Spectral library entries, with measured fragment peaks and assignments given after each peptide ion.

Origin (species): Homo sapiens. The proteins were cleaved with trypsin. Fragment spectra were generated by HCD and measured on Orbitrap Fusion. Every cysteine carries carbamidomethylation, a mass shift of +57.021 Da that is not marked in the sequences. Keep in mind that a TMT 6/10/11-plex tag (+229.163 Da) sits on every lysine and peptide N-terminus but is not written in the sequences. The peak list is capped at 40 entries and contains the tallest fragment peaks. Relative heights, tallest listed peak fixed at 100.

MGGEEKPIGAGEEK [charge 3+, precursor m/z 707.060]
{173.15, 6}|{188.16, 8}|{226.27, 20}|{230.17, 100} <cleaved tag>|{333.22, 9} <a1+>|{361.21, 11} <b1+>|{376.27, 17} <y1+>|{505.32, 11} <y2+>|{531.80, 16}|{543.35, 6}|
{545.80, 25} <b6++>|{594.33, 7} <b7++>|{604.29, 13} <b4+>|{636.87, 17}|{650.87, 8} <b8++>|{679.38, 6} <b9++>|{691.38, 16} <y4+>|{693.92, 9} <y9++>|{701.40, 6}|{705.34, 6} <a5+>|
{733.34, 16} <b5+>|{750.37, 13}|{762.42, 7} <y5+>|{807.93, 6} <b12++>|{819.44, 37} <y6+>|{872.45, 8} <b13++>|{879.99, 12} <y13++>|{881.46, 6}|{932.50, 7}|{933.48, 11}|
{945.51, 13}|{973.01, 8}|{981.03, 19}|{981.52, 55}|{1029.58, 45} <y8+>|{1090.60, 7} <b6+>|{1804.91, 12}|{1806.94, 9}|{1807.92, 6}|{1808.93, 8}
Estimated confidence: 99%

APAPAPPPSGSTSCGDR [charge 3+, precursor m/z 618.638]
{141.10, 6} <int PA-CO>|{167.12, 6} <int PP-CO>|{169.10, 10} <int PA>|{175.12, 26} <y1+>|{185.09, 6} <int PS>|{195.11, 7} <int PP>|{226.27, 5}|{230.17, 50} <cleaved tag>|{266.15, 5} <int PAP>|{273.21, 13} <a1+>|
{283.68, 11}|{301.21, 43} <b1+>|{337.19, 5} <int PAPA>|{376.27, 11}|{398.26, 5} <b2+>|{441.30, 9} <a3+>|{469.30, 78} <b3+>|{512.21, 19} <y10++>|{522.36, 6}|{527.84, 7}|
{560.74, 42} <y11++>|{566.35, 11} <b4+>|{609.39, 49} <a5+>|{637.38, 100} <b5+>|{662.33, 5}|{695.28, 5} <y6+>|{782.30, 5} <y7+>|{838.98, 5}|{839.32, 13}|{847.48, 12}|
{847.98, 16}|{926.36, 29} <y9+>|{946.35, 6}|{1005.40, 7} <y10-H2O+>|{1006.39, 6} <y10-NH3+>|{1023.41, 68} <y10+>|{1080.54, 5}|{1102.45, 5} <y11-H2O+>|{1103.45, 5} <y11-H2O+ isotope>|{1120.46, 36} <y11+>
Estimated confidence: 99%

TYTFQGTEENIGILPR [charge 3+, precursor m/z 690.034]
{120.08, 100} <imm F>|{136.08, 19} <imm Y>|{175.12, 27} <y1+>|{226.27, 14}|{230.17, 59} <cleaved tag>|{231.06, 12}|{248.18, 22}|{255.14, 22} <y2-NH3+>|{272.17, 25} <y2+>|{273.07, 7}|
{331.22, 10} <b1+>|{376.28, 34}|{385.25, 17} <y3+>|{388.10, 7}|{494.28, 20} <b2+>|{507.28, 10}|{529.33, 8}|{555.36, 53} <y5+>|{556.82, 10}|{558.32, 9}|
{559.31, 7}|{577.32, 16} <b3-H2O+>|{595.33, 49} <b3+>|{628.34, 8}|{645.34, 13}|{668.44, 11} <y6+>|{680.91, 49}|{714.40, 12} <a4+>|{742.40, 28} <b4+>|{782.49, 17} <y7+>|
{792.41, 8}|{793.42, 14}|{870.46, 20} <b5+>|{911.53, 14} <y8+>|{927.48, 16} <b6+>|{1198.64, 8} <y11+>|{1203.67, 8}|{1204.69, 10}|{1206.68, 8}|{1222.67, 7}
Estimated confidence: 99%

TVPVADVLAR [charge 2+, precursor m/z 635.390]
{120.08, 15}|{136.08, 7}|{158.09, 10} <y1-NH3+>|{169.13, 7}|{173.15, 8}|{175.12, 49} <y1+>|{175.16, 8}|{176.16, 8}|{188.16, 9}|{226.26, 10}|
{229.13, 10} <y2-NH3+>|{230.17, 100} <cleaved tag>|{237.17, 8}|{248.18, 47}|{287.19, 10}|{303.22, 12} <a1+>|{331.22, 55} <b1+>|{344.21, 15}|{376.28, 39}|{383.19, 17} <int PVAD>|
{402.29, 14} <a2+>|{412.28, 7} <b2-H2O+>|{430.29, 41} <b2+>|{457.30, 7}|{458.31, 59} <y4+>|{463.31, 10}|{473.33, 24}|{482.26, 8} <int PVADV>|{587.37, 11}|{626.40, 13}|
{693.36, 9}|{812.47, 47} <b6+>|{840.49, 55} <y8+>|{911.54, 14} <b7+>|{939.56, 16} <y9+>|{1040.59, 13}|{1041.61, 7}|{1111.64, 24}|{1112.64, 41}|{1113.64, 42}
Estimated confidence: 99%